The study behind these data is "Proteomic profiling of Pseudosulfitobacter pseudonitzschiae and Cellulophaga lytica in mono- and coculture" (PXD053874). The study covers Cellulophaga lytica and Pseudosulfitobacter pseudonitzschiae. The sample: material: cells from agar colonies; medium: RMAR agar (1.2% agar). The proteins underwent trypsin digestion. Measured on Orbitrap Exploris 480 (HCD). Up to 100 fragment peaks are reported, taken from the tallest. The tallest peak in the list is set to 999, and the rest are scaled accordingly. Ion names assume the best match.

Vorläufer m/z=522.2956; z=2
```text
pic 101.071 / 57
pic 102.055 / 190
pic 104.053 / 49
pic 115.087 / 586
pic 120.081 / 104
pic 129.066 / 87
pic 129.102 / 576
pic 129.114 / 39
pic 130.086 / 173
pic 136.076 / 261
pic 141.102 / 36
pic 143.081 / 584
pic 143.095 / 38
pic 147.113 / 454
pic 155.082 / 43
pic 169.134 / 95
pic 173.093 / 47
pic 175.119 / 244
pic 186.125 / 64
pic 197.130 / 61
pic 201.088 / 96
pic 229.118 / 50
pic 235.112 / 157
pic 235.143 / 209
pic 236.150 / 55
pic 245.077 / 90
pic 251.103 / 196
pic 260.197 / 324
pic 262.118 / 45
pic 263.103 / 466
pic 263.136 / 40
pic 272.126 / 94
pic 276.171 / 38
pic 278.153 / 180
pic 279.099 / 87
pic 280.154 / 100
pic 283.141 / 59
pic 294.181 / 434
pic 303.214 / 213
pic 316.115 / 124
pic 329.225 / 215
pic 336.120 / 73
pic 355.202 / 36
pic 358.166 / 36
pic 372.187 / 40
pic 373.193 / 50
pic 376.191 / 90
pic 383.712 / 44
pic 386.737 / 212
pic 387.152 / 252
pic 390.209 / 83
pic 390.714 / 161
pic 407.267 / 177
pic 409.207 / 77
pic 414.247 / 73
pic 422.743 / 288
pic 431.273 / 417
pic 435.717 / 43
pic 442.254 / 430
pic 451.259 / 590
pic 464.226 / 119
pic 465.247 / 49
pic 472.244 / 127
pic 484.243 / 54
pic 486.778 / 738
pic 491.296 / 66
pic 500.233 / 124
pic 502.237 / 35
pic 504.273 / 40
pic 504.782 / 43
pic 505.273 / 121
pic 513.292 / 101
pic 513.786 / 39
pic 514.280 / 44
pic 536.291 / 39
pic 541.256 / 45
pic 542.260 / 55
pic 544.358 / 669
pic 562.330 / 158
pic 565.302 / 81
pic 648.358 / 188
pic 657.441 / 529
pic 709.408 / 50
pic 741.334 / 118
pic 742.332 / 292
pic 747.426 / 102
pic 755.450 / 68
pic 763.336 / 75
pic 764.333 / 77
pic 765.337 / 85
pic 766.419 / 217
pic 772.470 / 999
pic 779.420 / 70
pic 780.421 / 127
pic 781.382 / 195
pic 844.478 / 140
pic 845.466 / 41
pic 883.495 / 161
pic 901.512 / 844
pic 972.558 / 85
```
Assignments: y6 = 772.47 | y7 = 901.51 | y8++ = 486.78 | y4 = 544.36 | y7++ = 451.26 | a2 = 115.09 | b2 = 143.08 | y5 = 657.44 | y7-H2O++ = 442.25 | y3 = 431.27 | b4 = 387.15 | y1 = 175.12 | y5++ = 329.23 | y2 = 303.21 | y6++ = 386.74 | imm E = 102.06 | y7-H2O = 883.50 | internal AED = 316.12 | b5 = 500.23 | precursor-H2O++ = 513.29 | internal AE = 201.09 | b3 = 272.13 | internal ED = 245.08 | y8 = 972.56 | y3-NH3 = 414.25 | imm Q = 101.07 | internal DL = 229.12 | internal AE-CO = 173.09 | precursor-NH3++ = 513.79 | imm R = 129.11
Interpretation: AAEDLLQKR, probability 99%
Modifications: none
Matched intensity: 51%
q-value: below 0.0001
Source protein: Beta-ketoacyl-[acyl-carrier-protein] synthase III (fabH, F0RGR7)
Protein positions: 62-70
Taxon: Cellulophaga lytica
Precursor neutral mass: 1042.577 Da
Residues the ladder does not order: none
Likely also present: DYGFATSRK (2+), giving y1 = 147.11 | b2 = 279.10 | b3 = 336.12 | y4 = 491.30 | y5 = 562.33 | y7 = 766.42